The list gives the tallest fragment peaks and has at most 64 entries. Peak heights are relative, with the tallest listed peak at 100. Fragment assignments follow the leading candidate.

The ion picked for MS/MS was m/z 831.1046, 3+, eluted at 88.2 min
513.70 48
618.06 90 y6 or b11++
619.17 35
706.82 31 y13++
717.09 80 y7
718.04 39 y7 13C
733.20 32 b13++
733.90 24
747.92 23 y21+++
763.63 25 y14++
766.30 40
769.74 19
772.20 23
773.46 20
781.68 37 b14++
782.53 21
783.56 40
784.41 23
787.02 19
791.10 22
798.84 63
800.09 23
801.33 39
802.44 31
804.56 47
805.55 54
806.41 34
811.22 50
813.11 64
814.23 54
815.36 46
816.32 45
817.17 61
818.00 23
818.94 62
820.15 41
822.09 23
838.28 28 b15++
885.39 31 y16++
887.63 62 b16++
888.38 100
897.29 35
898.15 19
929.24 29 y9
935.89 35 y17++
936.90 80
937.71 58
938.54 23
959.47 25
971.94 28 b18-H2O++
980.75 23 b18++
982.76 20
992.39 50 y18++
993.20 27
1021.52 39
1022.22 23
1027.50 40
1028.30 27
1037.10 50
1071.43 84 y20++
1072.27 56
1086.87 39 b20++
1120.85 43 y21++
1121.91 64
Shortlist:
* SYVSAITDELRDDPLVVSVLDGK	99%
Modified residues: none
Formula: C109H179N27O39
Theoretical neutral mass: 2490.2853 Da
Precursor mass error: +2.7 ppm
Neutral mass: 2490.292 Da
Order not fixed by the main ion series: S1-Y2, S4-A5, D8-E9, R11-D13, V17-S18, V19-L20, D21-K23

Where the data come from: Proteins were digested with trypsin. Method used for fragmentation: CID. Fragments were measured at unit resolution, so match them within 0.5 m/z.